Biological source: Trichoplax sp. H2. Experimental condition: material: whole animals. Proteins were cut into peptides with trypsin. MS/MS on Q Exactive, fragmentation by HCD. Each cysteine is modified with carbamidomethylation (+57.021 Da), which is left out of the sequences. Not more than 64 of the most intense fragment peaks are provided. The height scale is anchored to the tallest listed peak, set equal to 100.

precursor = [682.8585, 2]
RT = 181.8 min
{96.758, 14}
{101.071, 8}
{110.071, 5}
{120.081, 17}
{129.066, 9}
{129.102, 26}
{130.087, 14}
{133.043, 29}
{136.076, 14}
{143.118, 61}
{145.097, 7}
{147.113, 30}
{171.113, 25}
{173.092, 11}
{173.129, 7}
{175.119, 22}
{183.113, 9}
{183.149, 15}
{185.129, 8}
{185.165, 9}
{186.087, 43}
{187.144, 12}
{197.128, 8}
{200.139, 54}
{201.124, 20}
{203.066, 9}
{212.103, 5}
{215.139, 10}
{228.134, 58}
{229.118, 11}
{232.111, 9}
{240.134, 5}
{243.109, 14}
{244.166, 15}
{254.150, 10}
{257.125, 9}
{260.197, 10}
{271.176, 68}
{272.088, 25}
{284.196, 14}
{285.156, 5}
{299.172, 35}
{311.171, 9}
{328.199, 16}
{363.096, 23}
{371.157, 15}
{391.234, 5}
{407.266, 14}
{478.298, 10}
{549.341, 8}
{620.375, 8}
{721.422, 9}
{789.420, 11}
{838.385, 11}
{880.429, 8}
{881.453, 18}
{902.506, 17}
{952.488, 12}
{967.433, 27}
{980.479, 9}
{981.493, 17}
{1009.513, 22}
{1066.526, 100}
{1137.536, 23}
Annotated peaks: 147.113 [y_1+] | 260.197 [y_2+] | 407.266 [y_3+] | 478.298 [y_4+] | 549.341 [y_5+] | 620.375 [y_6+] | 721.422 [y_7+] | 881.453 [y_8+] | 952.488 [y_9+] | 1009.513 [y_10+] | 1066.526 [y_11+] | 129.066 [b_2+] | 186.087 [b_3+] | 299.172 [b_4+] | 129.102 [y_1-H2O+] | 130.087 [y_1-NH3+] | 101.071 [a_2+] | 271.176 [a_4+] | 228.134 [int GGI] | 285.156 [int GGIG] | 120.081 [imm(F)] | 133.043 [imm(C(cam))]
Rank 1: AGGIGGACTAAAFLK
Match probability: 90%
Modifications: only the fixed ones; Formula: C59H97N17O18S; Calculated monoisotopic mass: 1363.6918 Da; Mass error: +7.8 ppm; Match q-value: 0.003; Protein: Cytosol aminopeptidase (TRIADDRAFT_32578, B3SB51); Neutral mass: 1363.702 Da